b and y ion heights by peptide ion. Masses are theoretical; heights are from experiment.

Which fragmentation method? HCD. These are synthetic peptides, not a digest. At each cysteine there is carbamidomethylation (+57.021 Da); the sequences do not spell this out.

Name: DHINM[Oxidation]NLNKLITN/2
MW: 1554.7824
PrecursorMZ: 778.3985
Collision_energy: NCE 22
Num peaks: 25
133.061 5 y(1)
234.108 37 y(2)
253.093 17 b(2)
347.193 11 y(3)
366.177 15 b(3)
460.277 5 y(4)
480.220 3 b(4)
548.764 6 b(9)++
588.372 4 y(5)
605.306 66 b(10)++
627.255 4 b(5)
661.848 100 b(11)++
702.414 4 y(6)
712.372 72 b(12)++
720.885 14 y(12)++
741.298 3 b(6)
815.499 3 y(7)
854.383 9 b(7)
968.425 8 b(8)
1076.577 2 y(9)
1096.520 6 b(9)
1190.620 10 y(10)
1209.604 9 b(10)
1303.704 4 y(11)
1322.688 16 b(11)

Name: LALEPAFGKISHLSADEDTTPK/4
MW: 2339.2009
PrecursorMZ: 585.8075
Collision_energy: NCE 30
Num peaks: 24
147.113 8 y(1)
185.128 44 b(2)
244.166 22 y(2)
298.213 4 b(3)
345.213 3 y(3)
446.261 9 y(4)
561.288 5 y(5)
606.307 3 y(17)+++
607.288 3 y(11)++
632.323 3 b(18)+++
638.658 100 y(18)+++
681.672 7 y(19)+++
690.330 3 y(6)
707.346 7 y(13)++
719.367 9 y(20)+++
743.046 10 y(21)+++
799.905 11 y(15)++
805.357 5 y(7)
873.439 13 y(16)++
876.395 8 y(8)
908.957 7 y(17)++
957.484 40 y(18)++
963.427 19 y(9)
1076.511 5 y(10)

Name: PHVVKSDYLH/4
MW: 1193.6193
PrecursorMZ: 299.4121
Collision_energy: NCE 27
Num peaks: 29
118.063 7 b(2)++
135.084 1 y(2)++
156.077 95 y(1)
187.788 1 b(5)+++
216.616 1 y(3)++
216.799 1 b(6)+++
217.132 1 b(4)++
235.119 100 b(2)
255.141 5 b(7)+++
269.161 35 y(2)
281.179 1 b(5)++
317.645 1 y(5)++
320.843 1 y(8)+++
324.695 5 b(6)++
334.187 20 b(3)
366.529 3 y(9)+++
381.693 9 y(6)++
382.208 9 b(7)++
431.227 4 y(7)++
432.224 8 y(3)
433.256 7 b(4)
463.740 1 b(8)++
480.761 1 y(8)++
547.251 2 y(4)
561.351 1 b(5)
634.283 11 y(5)
648.383 1 b(6)
762.378 2 y(6)
861.446 1 y(7)

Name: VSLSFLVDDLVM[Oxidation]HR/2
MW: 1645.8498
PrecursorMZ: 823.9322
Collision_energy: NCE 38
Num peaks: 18
175.119 100 y(1)
187.108 85 b(2)
300.192 17 b(3)
312.178 65 y(2)
387.224 24 b(4)
459.213 33 y(3)
500.748 11 y(8)++
534.292 12 b(5)
557.290 8 y(9)++
558.282 28 y(4)
647.376 5 b(6)
671.366 52 y(5)
786.393 42 y(6)
901.420 94 y(7)
1000.488 98 y(8)
1113.572 47 y(9)
1260.641 16 y(10)
1347.673 18 y(11)

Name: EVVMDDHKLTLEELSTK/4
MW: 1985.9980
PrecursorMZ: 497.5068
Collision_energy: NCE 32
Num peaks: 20
147.113 55 y(1)
224.642 7 y(4)++
229.118 16 b(2)
248.160 38 y(2)
328.187 2 b(3)
335.193 100 y(3)
448.277 49 y(4)
510.267 15 y(13)+++
553.947 59 y(14)+++
577.319 61 y(5)
586.970 27 y(15)+++
649.869 28 y(11)++
706.362 51 y(6)
707.383 24 y(12)++
764.896 65 y(13)++
819.446 21 y(7)
830.417 47 y(14)++
920.494 23 y(8)
1033.578 19 y(9)
1161.672 8 y(10)

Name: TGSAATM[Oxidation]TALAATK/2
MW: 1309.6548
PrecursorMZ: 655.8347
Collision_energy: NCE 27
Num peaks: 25
147.113 17 y(1)
159.076 22 b(2)
246.108 27 b(3)
248.160 20 y(2)
317.146 22 b(4)
319.198 25 y(3)
388.183 28 b(5)
390.235 25 y(4)
462.247 14 y(9)++
497.766 8 y(10)++
503.319 12 y(5)
533.284 9 y(11)++
574.356 9 y(6)
576.800 15 y(12)++
605.311 9 y(13)++
675.404 31 y(7)
808.351 5 b(9)
822.439 33 y(8)
921.435 8 b(10)
923.487 100 y(9)
992.472 5 b(11)
994.524 65 y(10)
1063.509 4 b(12)
1065.561 18 y(11)
1152.593 6 y(12)

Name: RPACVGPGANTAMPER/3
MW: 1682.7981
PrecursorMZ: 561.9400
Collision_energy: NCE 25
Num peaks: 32
175.119 3 y(1)
201.111 8 y(3)++
254.161 3 b(2)
266.631 3 y(4)++
304.162 2 y(2)
321.163 18 b(6)++
325.198 2 b(3)
352.673 7 y(6)++
369.689 5 b(7)++
398.200 28 b(8)++
401.214 66 y(3)
409.695 8 y(7)++
433.719 34 b(9)++
485.229 16 b(4)
490.740 25 b(10)++
522.251 32 y(10)++
532.255 100 y(4)
541.264 83 b(11)++
550.761 11 y(11)++
576.783 30 b(12)++
584.297 26 b(5)
603.292 99 y(5)
641.319 64 b(6)
704.340 38 y(6)
795.393 28 b(8)
818.383 39 y(7)
866.430 40 b(9)
889.420 3 y(8)
946.441 8 y(9)
980.473 22 b(10)
1043.494 8 y(10)
1152.558 3 b(12)

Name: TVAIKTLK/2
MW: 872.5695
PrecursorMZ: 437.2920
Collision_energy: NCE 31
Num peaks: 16
147.113 8 y(1)
201.123 33 b(2)
260.197 4 y(2)
272.160 8 b(3)
301.715 1 y(5)++
337.234 11 y(6)++
361.245 21 y(3)
385.245 1 b(4)
386.768 8 y(7)++
489.340 19 y(4)
513.340 1 b(5)
602.424 15 y(5)
614.387 1 b(6)
673.461 100 y(6)
727.471 1 b(7)
772.529 4 y(7)

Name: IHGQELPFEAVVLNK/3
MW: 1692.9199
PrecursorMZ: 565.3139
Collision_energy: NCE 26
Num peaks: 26
147.113 5 y(1)
251.150 6 b(2)
261.156 11 y(2)
283.140 6 b(5)++
308.172 3 b(3)
339.682 15 b(6)++
374.240 13 y(3)
388.208 29 b(7)++
436.230 5 b(4)
461.743 5 b(8)++
473.308 22 y(4)
508.792 83 y(9)++
526.264 14 b(9)++
561.783 15 b(10)++
565.273 53 b(5)
565.334 34 y(10)++
572.377 20 y(5)
611.317 3 b(11)++
643.414 40 y(6)
678.357 100 b(6)
772.456 37 y(7)
919.525 23 y(8)
922.478 12 b(8)
1016.578 33 y(9)
1051.521 5 b(9)
1122.558 7 b(10)